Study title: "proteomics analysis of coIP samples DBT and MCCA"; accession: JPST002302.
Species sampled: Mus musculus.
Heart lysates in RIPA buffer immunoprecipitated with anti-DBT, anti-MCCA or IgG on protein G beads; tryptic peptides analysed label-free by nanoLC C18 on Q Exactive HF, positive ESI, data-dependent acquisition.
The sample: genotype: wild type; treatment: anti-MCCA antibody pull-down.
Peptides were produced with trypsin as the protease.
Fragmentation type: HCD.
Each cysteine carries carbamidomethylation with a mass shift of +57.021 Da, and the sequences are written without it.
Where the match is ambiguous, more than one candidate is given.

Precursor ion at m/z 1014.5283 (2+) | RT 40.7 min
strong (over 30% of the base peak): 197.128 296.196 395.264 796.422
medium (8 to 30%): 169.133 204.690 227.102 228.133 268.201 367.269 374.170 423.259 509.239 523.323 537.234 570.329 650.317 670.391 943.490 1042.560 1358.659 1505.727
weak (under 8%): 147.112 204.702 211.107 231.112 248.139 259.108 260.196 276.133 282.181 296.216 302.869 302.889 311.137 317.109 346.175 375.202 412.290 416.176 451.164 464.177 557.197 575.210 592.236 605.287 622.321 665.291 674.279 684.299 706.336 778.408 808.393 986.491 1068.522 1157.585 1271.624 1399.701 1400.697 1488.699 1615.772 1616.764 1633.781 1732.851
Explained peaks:
  147.112 y1 +K
  260.196 y2 +L
  423.259 y3 +Y
  570.329 y4 +F
  796.422 y6 +PE
  943.490 y7 +F
  1042.560 y8 +V
  1157.585 y9 +D
  1271.624 y10 +N
  1358.659 y11 +S
  1505.727 y12 +F
  1633.781 y13 +Q
  1732.851 y14 +V
  197.128 b2 +(+26)-IG
  296.196 b3 +V
  395.264 b4 +V
  523.323 b5 +Q
  670.391 b6 +F
  986.491 b9 +SND
  778.408 y6-H2O
  1488.699 y12-NH3
  1615.772 y13-H2O
  1616.764 y13-NH3
  808.393 y13-H2O²⁺
  169.133 a2
  268.201 a3
  367.269 a4
  227.102 internal PE
  228.133 internal VQ
  248.139 internal QF-CO
  276.133 internal QF
  311.137 internal FY
  317.109 internal SND
  374.170 internal FPE
  375.202 internal VQF
  416.176 internal SNDV
  464.177 internal FSND
  537.234 internal PEFY
  650.317 internal PEFYL
Candidates: {"(+26)-IGVVQFSNDVFPEFYLK": 0.90}
Theoretical neutral mass: 2027.0404 Da
Mass error: +0.8 ppm
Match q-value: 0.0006
Source protein: Collagen alpha-3(VI) chain (Col6a3, E9PWQ3)
Position in protein: 1472-1488
Neutral mass: 2027.042 Da
Residues the ladder does not order: I1-G2, P12-E13